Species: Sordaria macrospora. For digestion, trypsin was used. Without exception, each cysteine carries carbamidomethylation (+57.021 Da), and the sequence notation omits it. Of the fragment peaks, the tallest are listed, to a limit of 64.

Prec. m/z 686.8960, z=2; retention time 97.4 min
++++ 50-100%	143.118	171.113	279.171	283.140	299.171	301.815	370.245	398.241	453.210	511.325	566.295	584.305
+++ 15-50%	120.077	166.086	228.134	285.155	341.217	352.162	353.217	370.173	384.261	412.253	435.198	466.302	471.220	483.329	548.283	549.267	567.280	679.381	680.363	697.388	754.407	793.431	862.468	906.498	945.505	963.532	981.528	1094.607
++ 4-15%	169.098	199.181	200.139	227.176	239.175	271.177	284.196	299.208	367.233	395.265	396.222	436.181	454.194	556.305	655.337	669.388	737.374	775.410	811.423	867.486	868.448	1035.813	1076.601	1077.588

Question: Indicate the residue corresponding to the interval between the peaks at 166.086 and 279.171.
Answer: Here the gap is 113.085, a match for leucine or isoleucine (L/I) with its residue mass of 113.084.

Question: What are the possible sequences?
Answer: AVGGIIPANSTLIF (99%)

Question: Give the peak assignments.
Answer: 143.12 a2, 166.09 y1, 171.11 b2, 200.14 a3, 228.13 b3, 279.17 y2, 283.14 internal PAN, 284.20 internal GII, 285.16 b4, 341.22 internal GGII, 370.17 internal PANS, 370.25 a5, 395.27 internal IIPA, 396.22 internal IPAN, 398.24 b5, 471.22 internal PANST, 483.33 a6, 511.33 b6, 584.31 internal PANSTL, 862.47 y8, 963.53 b11-H2O, 981.53 b11, 1076.60 b12-H2O, 1077.59 b12-NH3, 1094.61 b12

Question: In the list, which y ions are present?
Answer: y1, y2 and y8.

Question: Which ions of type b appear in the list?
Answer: b2, b3, b4, b5, b6, b11 and b12.

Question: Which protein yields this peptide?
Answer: peptidylprolyl isomerase (SMACR_04446, A0A8S8ZUN0), residues 149 to 162.

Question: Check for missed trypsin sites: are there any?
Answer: No site was missed.